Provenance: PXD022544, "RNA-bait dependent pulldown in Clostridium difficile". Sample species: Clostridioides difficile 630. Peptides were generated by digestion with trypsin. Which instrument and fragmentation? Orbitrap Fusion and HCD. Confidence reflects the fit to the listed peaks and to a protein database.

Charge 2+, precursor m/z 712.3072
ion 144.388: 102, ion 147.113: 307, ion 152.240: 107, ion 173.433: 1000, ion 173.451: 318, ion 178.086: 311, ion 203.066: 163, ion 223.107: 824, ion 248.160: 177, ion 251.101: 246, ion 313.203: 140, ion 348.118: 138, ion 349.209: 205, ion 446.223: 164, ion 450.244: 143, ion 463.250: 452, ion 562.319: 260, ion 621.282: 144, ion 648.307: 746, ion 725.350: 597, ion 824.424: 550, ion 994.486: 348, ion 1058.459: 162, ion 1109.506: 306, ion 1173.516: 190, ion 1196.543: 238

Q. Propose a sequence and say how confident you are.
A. {"YSDSM(+15.99)VM(+31.99)VNTTK": "very likely, 90%"}

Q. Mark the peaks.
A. {"y1": 147.113, "int. SD": 203.066, "a2": 223.107, "y2": 248.160, "b2": 251.101, "b3-H2O": 348.118, "y3": 349.209, "y4-NH3": 446.223, "y4": 463.250, "y5": 562.319, "y6": 725.350, "y7": 824.424, "y9-CH4SO": 994.486, "y10-CH4SO": 1109.506, "y10": 1173.516, "y11-CH4SO": 1196.543}

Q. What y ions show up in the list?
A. y1, y2, y3, y4, y5, y6, y7 and y10.